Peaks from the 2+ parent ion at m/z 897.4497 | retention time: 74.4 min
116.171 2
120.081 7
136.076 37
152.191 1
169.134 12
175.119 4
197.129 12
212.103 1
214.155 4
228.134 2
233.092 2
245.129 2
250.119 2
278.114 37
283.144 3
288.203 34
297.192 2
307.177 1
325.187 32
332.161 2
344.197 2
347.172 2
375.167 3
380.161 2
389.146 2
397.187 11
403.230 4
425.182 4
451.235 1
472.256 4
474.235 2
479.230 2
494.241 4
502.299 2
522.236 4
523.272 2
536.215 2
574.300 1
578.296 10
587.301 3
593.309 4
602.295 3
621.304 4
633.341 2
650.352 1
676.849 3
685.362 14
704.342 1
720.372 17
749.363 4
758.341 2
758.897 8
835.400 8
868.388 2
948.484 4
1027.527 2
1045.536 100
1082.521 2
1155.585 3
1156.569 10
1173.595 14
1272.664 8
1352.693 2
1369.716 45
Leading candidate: GGYFPVQPIDSMVDLR (99%)
Elemental formula: C81H124N20O24S; Theoretical neutral mass: 1792.8818 Da; Cleavages seen: 13 of 15; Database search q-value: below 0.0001; Protein: Glutamine synthetase (glnA, A0AA86E056); Protein's organism: Sulfurospirillum multivorans
Fragment annotation:
116.171 2 ?
120.081 7 imm F
136.076 37 imm Y
152.191 1 ?
169.134 12 internal PV-CO
175.119 4 y1
197.129 12 internal PV
212.103 1 ?
214.155 4 ?
228.134 2 internal VQ
233.092 2 ?
245.129 2 internal FP
250.119 2 a3
278.114 37 b3
283.144 3 ?
288.203 34 y2
297.192 2 ?
307.177 1 ?
325.187 32 internal PVQ
332.161 2 ?
344.197 2 internal FPV
347.172 2 ?
375.167 3 ?
380.161 2 ?
389.146 2 ?
397.187 11 a4
403.230 4 y3
425.182 4 b4
451.235 1 ?
472.256 4 internal FPVQ
474.235 2 ?
479.230 2 ?
494.241 4 a5
502.299 2 y4
522.236 4 b5
523.272 2 y9++
536.215 2 ?
574.300 1 ?
578.296 10 y10-H2O++
587.301 3 y10++
593.309 4 a6
602.295 3 ?
621.304 4 b6
633.341 2 y5
650.352 1 internal PVQPID
676.849 3 y12-NH3++
685.362 14 y12++
704.342 1 ?
720.372 17 y6
749.363 4 b7
758.341 2 ?
758.897 8 y13++
835.400 8 y7
868.388 2 ?
948.484 4 y8
1027.527 2 y9-H2O
1045.536 100 y9
1082.521 2 ?
1155.585 3 y10-H2O
1156.569 10 y10-NH3
1173.595 14 y10
1272.664 8 y11
1352.693 2 y12-NH3
1369.716 45 y12

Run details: The study's record names Sulfurospirillum multivorans and Sulfurospirillum cavolei NBRC 109482. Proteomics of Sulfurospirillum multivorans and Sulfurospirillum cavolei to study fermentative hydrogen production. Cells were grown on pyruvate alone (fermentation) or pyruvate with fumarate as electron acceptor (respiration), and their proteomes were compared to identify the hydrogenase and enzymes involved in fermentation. The protein sample was treated with trypsin for digestion. MS2 spectra: HCD, acquired on Orbitrap Fusion.